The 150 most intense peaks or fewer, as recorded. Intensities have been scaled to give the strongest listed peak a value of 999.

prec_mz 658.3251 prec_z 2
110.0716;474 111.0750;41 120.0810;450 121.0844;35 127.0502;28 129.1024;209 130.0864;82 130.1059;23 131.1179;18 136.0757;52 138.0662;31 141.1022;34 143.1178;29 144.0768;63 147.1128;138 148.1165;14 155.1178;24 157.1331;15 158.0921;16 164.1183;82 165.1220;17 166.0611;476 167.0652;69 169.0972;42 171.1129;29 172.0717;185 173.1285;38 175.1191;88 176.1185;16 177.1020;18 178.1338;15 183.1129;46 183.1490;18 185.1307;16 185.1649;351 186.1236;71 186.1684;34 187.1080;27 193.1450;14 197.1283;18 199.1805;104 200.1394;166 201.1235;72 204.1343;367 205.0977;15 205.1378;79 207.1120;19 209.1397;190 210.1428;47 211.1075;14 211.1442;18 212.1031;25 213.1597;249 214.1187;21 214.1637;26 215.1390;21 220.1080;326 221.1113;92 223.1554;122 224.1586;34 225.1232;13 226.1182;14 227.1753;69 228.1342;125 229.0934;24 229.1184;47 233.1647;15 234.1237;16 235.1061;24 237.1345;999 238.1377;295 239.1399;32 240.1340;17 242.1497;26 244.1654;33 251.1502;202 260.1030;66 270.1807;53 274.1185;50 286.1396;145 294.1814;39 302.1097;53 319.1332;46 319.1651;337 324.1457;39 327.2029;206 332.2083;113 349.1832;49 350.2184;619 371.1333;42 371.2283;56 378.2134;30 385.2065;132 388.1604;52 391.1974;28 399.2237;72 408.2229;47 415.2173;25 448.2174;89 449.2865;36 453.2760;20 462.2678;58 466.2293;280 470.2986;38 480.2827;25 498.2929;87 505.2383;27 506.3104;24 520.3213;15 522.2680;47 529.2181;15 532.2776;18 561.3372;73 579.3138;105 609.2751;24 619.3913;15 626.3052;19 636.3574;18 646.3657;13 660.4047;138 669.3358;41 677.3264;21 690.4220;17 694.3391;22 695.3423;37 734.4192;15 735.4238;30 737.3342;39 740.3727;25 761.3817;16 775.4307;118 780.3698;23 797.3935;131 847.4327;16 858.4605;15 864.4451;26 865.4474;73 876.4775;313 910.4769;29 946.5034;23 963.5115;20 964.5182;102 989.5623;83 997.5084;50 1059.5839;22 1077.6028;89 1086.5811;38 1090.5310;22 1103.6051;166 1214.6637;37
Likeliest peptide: NGFSIGAFNNFK, 0.90
Modifications: none
Theoretical neutral mass: 1314.6357 Da
Precursor error: -0.0 ppm
Bond coverage: 10 of 11
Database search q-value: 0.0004
Annotation: immonium F (120.0810), immonium F 13C (121.0844), y1-18 (129.1024), y1-17 (130.0864), y1-18 13C (130.1059), a2 (144.0768), y1 (147.1128), y1 13C (148.1165), b2 (172.0717), y2 (294.1814), b3-17 (302.1097), b4-18 (388.1604), y3-17 (391.1974), y3 (408.2229), y4-17 (505.2383), y4 (522.2680), y5 (669.3358), y6 (740.3727), y7-17 (780.3698), y7 (797.3935), y8 (910.4769), y9 (997.5084)

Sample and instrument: The study's record names Spodoptera frugiperda and Trichoplusia ni. The sample: strain: Sf21; material: cells; extract: tryptic peptides, high pH reversed-phase prefractionated; method: MaxQuant Andromeda peak list, HCD FTMS. Proteins were digested with trypsin. Fragment peaks have been charge-reduced to 1+ wherever their charge could be determined.